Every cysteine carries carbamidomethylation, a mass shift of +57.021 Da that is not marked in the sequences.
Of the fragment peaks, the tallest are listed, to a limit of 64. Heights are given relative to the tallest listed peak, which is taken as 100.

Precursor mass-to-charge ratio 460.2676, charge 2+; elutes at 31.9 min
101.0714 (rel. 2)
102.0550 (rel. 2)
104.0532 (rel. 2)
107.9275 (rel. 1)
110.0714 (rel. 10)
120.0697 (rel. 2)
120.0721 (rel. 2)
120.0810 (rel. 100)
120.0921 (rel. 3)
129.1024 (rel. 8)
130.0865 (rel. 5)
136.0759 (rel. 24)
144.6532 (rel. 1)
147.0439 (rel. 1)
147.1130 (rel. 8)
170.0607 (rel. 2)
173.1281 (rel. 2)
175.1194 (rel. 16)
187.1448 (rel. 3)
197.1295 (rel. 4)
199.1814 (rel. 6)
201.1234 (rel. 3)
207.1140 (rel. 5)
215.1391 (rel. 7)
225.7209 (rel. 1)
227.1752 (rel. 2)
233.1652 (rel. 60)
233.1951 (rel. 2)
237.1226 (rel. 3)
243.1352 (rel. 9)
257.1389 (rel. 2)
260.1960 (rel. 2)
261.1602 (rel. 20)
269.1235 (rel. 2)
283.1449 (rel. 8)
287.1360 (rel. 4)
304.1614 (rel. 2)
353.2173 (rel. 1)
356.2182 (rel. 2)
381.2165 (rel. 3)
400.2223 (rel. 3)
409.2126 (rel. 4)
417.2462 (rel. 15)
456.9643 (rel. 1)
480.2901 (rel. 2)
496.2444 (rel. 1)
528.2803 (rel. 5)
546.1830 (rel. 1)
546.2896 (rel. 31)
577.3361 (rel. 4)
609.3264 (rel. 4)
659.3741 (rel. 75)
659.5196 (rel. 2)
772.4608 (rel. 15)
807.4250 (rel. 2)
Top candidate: FLIEIER
Certainty: high
Modified residues: none
Elemental formula: C43H70N10O12
Calculated monoisotopic mass: 918.5175 Da
Bond coverage: 6 of 6
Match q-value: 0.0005
Measured neutral mass: 918.521 Da
Peak identities:
immonium E 102.0550
immonium F 120.0810
y1 175.1194
LI-CO internal 199.1814
IE-CO internal 215.1391
LI internal 227.1752
a2 233.1652
IE internal 243.1352
b2 261.1602
y2-NH3 287.1360
y2 304.1614
LIE internal 356.2182
y3-NH3 400.2223
y3 417.2462
y4-H2O 528.2803
y4 546.2896
y5 659.3741
y6 772.4608

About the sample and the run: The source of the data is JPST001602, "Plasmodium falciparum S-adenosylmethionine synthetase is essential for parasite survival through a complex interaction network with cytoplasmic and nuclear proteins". The sample: organism: Plasmodium falciparum; strain: NF54; extract: streptavidin pull-down of biotinylated proteins; method: nanoLC-MS/MS Orbitrap Exploris 480 DDA positive mode. The peptides come from proteins digested with trypsin. Fragmented using HCD.